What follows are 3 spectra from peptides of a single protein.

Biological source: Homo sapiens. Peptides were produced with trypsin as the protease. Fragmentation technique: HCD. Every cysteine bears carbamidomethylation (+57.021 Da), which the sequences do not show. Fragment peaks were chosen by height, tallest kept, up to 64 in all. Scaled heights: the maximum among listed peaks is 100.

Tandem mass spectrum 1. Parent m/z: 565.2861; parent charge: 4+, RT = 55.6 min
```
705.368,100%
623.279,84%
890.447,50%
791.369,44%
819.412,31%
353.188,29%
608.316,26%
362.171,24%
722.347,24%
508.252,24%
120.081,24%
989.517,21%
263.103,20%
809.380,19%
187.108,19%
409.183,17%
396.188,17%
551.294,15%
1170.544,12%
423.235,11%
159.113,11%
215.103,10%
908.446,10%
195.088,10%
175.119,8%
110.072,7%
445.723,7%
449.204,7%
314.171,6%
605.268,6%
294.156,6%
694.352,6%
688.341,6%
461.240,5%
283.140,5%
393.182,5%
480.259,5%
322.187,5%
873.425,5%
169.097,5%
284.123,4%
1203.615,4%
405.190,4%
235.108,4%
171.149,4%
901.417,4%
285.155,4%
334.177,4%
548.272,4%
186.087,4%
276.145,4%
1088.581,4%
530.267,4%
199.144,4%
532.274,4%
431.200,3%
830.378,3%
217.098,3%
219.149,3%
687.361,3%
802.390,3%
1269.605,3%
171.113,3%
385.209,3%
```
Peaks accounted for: y1 +R 175.12 | y2 +F 322.19 | y3 +T 423.24 | y4 +Q 551.29 | y5 +G 608.32 | y6 +P 705.37 | y6++ 353.19 | y7 +N 819.41 | y8 +A 890.45 | y8++ 445.72 | y9 +V 989.52 | y10 +V 1088.58 | y11 +D 1203.62 | b2 +HG 195.09 | b3 +V 294.16 | b4 +D 409.18 | b5 +V 508.25 | b6 +D 623.28 | b7 +V 722.35 | b8 +S 809.38 | b8++ 405.19 | b9 +V 908.45 | b11 +FD 1170.54 | b12 +V 1269.61 | y6-H2O 687.36 | y6-NH3 688.34 | y7-NH3 802.39 | y8-NH3 873.43 | b6-H2O 605.27 | b8-H2O 791.37 | b8-H2O++ 396.19 | a5 480.26 | a7 694.35 | int. VS-CO 159.11 | int. VS-H2O 169.10 | int. VA 171.11 | int. VV-CO 171.15 | int. AN 186.09 | int. VS 187.11 | int. VV 199.14 | int. VD 215.10 | int. FD-CO 235.11 | int. FD 263.10 | int. ANP 283.14 | int. VAN 285.16 | int. VDV 314.17 | int. SVF 334.18 | int. VFD 362.17 | int. DVVA 385.21 | int. SVFD 449.20 | int. VFDV 461.24 | immonium H 110.07 | immonium F 120.08
Plausible peptides:
1. HGVDVDVSVFDVVANPGQTFR (firm, 99%)

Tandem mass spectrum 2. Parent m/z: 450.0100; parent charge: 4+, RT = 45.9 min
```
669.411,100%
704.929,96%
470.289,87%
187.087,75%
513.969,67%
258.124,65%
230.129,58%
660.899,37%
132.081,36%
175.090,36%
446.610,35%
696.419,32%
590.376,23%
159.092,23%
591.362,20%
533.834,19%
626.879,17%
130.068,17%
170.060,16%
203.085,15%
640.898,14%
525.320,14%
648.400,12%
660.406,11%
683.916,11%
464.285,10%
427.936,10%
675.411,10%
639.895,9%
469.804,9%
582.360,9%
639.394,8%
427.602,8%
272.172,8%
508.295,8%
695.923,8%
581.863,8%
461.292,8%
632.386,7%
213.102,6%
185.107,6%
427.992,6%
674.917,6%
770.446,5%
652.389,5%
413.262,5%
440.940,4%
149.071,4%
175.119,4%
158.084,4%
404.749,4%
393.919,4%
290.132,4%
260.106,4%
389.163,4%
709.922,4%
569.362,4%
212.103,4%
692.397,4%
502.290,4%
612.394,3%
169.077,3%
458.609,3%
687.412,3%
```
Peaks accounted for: y1 +R 175.12 | y2 +P 272.17 | y5 +ALR 612.39 | y7++ +GR 413.26 | y8++ +L 469.80 | y9++ +Q 533.83 | y10++ +L 590.38 | y10+++ 393.92 | y11++ +T 640.90 | y11+++ 427.60 | y12++ +G 669.41 | y12+++ 446.61 | y13++ +A 704.93 | y13+++ 470.29 | y14++ +M 770.45 | y14+++ 513.97 | b2 +AW 258.12 | b3 +M 389.16 | y7-NH3++ 404.75 | y8-NH3++ 461.29 | y9-NH3++ 525.32 | y10-NH3++ 581.86 | y11-NH3++ 632.39 | y12-H2O++ 660.41 | y12-NH3++ 660.90 | y13-H2O++ 695.92 | y13-NH3++ 696.42 | a2 230.13 | int. MA-CO 175.09 | int. MA 203.09 | int. MAG 260.11 | immonium W 159.09 | y11+++ iso1 427.94 | y10-NH3++ iso1 582.36
Plausible peptides:
1. AWMAGTLQLGRALRPR (firm, 99%)

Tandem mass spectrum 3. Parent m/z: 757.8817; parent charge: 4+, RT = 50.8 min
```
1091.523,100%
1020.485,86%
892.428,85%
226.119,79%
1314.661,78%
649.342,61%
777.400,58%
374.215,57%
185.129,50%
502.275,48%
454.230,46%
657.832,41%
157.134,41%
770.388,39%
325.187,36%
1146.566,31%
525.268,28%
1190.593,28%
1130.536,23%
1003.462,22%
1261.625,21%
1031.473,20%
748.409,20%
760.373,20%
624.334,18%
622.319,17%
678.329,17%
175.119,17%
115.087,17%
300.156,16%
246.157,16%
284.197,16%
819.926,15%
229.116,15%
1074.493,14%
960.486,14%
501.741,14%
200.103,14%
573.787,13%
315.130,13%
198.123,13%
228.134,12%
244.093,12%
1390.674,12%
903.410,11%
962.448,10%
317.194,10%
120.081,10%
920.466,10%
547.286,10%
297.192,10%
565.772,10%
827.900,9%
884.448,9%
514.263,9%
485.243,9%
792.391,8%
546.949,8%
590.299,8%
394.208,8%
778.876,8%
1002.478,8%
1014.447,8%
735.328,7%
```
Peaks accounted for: y1 +R 175.12 | y2 +A 246.16 | y3 +A 317.19 | y4 +G 374.22 | y5 +Q 502.28 | y6 +F 649.34 | y7 +Q 777.40 | y8 +D 892.43 | y9 +Q 1020.49 | y10 +A 1091.52 | y11 +V 1190.59 | y12 +A 1261.63 | y13 +E 1390.67 | b2 +AL 185.13 | b3 +V 284.20 | b7 748.41 | b9 +PD 960.49 | b10 +W 1146.57 | b10++ 573.79 | b11++ +P 622.32 | b12 +A 1314.66 | b12++ 657.83 | b14++ +PQ 770.39 | b15++ +V 819.93 | b16++ +E 884.45 | y5-NH3 485.24 | y7-NH3 760.37 | y9-H2O 1002.48 | y9-NH3 1003.46 | y9-H2O++ 501.74 | y10-NH3 1074.49 | a2 157.13 | int. PQ-CO 198.12 | int. QA 200.10 | int. PQ 226.12 | int. VQ 228.13 | int. VE 229.12 | int. QD 244.09 | int. VEA 300.16 | int. AQD 315.13 | int. PQV 325.19 | int. PAPQ 394.21 | int. PQVE 454.23 | int. PQVEA 525.27 | int. PQVEAV 624.33 | immonium F 120.08
Plausible peptides:
1. ALVQAQHPDWPAPQVEAVAQDQFQGAAR (firm, 99%)

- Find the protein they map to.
  Hyaluronidase-1 (HYAL1, Q12794).

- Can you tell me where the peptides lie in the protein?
  HGVDVDVSVFDVVANPGQTFR (47-67), ALVQAQHPDWPAPQVEAVAQDQFQGAAR (153-180), AWMAGTLQLGRALRPR (181-196).

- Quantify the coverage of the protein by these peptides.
  The sequence coverage is 65 of 435 residues, equal to 15%.